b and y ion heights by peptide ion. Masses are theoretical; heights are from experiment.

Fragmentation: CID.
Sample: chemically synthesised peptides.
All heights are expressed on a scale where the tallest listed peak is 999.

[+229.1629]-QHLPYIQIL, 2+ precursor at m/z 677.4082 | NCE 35
> 373.24 / 20 (y3)
> 434.75 / 40 (b5++)
> 491.29 / 60 (b6++)
> 495.29 / 30 (b2)
> 498.80 / 20 (y8++)
> 555.32 / 999 (b7++)
> 608.37 / 200 (b3)
> 611.86 / 739 (b8++)
> 649.39 / 70 (y5)
> 746.44 / 100 (y6)
> 859.53 / 10 (y7)
> 868.49 / 30 (b5)
> 981.57 / 120 (b6)
> 1109.63 / 20 (b7)

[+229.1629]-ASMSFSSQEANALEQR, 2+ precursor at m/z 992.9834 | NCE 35
> 301.21 / 180 (b1)
> 303.18 / 320 (y2)
> 388.24 / 430 (b2)
> 432.22 / 120 (y3)
> 519.28 / 460 (b3)
> 545.30 / 150 (y4)
> 606.31 / 629 (b4)
> 616.34 / 210 (y5)
> 730.38 / 280 (y6)
> 733.85 / 10 (y13++)
> 753.38 / 519 (b5)
> 801.42 / 999 (y7)
> 840.41 / 529 (b6)
> 842.88 / 80 (y15++)
> 927.44 / 280 (b7)
> 930.46 / 390 (y8)
> 1055.50 / 350 (b8)
> 1058.52 / 240 (y9)
> 1145.55 / 480 (y10)
> 1184.55 / 739 (b9)
> 1232.59 / 829 (y11)
> 1255.58 / 290 (b10)
> 1369.63 / 310 (b11)
> 1379.66 / 360 (y12)
> 1440.66 / 280 (b12)
> 1466.69 / 470 (y13)
> 1553.75 / 200 (b13)
> 1597.73 / 140 (y14)
> 1682.79 / 340 (b14)
> 1684.76 / 619 (y15)
> 1810.85 / 160 (b15)

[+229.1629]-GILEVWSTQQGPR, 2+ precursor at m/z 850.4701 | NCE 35
> 272.17 / 13 (y2)
> 287.19 / 243 (b1)
> 329.19 / 67 (y3)
> 387.20 / 27 (y7++)
> 400.28 / 459 (b2)
> 457.25 / 54 (y4)
> 513.36 / 364 (b3)
> 585.31 / 95 (y5)
> 594.29 / 27 (y10++)
> 642.40 / 999 (b4)
> 686.36 / 122 (y6)
> 741.47 / 742 (b5)
> 773.39 / 540 (y7)
> 927.55 / 203 (b6)
> 959.47 / 567 (y8)
> 1014.58 / 122 (b7)
> 1058.54 / 364 (y9)
> 1115.63 / 81 (b8)
> 1187.58 / 230 (y10)
> 1243.69 / 54 (b9)
> 1300.66 / 149 (y11)
> 1371.75 / 67 (b10)
> 1413.75 / 27 (y12)
> 1428.77 / 27 (b11)
> 1525.82 / 67 (b12)

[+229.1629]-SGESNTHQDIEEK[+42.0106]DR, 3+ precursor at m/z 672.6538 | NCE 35
> 230.63 / 140 (y3++)
> 290.15 / 20 (y2)
> 317.20 / 60 (b1)
> 359.67 / 10 (y5++)
> 374.22 / 60 (b2)
> 416.21 / 40 (y6++)
> 460.25 / 180 (y3)
> 471.73 / 260 (b7++)
> 503.27 / 240 (b3)
> 535.76 / 549 (b8++)
> 537.76 / 70 (y8++)
> 589.29 / 270 (y4)
> 590.30 / 210 (b4)
> 593.27 / 999 (b9++)
> 606.29 / 310 (y9++)
> 649.81 / 460 (b10++)
> 656.81 / 739 (y10++)
> 704.34 / 160 (b5)
> 713.83 / 40 (y11++)
> 714.33 / 230 (b11++)
> 718.34 / 190 (y5)
> 757.35 / 110 (y12++)
> 778.85 / 120 (b12++)
> 805.39 / 420 (b6)
> 821.87 / 20 (y13++)
> 831.42 / 340 (y6)
> 850.38 / 20 (y14++)
> 863.91 / 30 (b13++)
> 921.42 / 310 (b14++)
> 942.45 / 130 (b7)
> 946.45 / 430 (y7)
> 1070.51 / 20 (b8)
> 1074.51 / 260 (y8)
> 1185.53 / 20 (b9)
> 1211.57 / 30 (y9)

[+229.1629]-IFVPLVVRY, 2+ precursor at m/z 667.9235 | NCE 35
> 338.18 / 40 (y2)
> 343.25 / 430 (b1)
> 437.25 / 30 (y3)
> 490.32 / 500 (b2)
> 536.32 / 30 (y4)
> 577.39 / 769 (b8++)
> 589.39 / 739 (b3)
> 649.40 / 10 (y5)
> 686.44 / 10 (b4)
> 746.46 / 799 (y6)
> 799.53 / 400 (b5)
> 845.52 / 270 (y7)
> 898.60 / 370 (b6)
> 992.59 / 999 (y8)
> 997.66 / 140 (b7)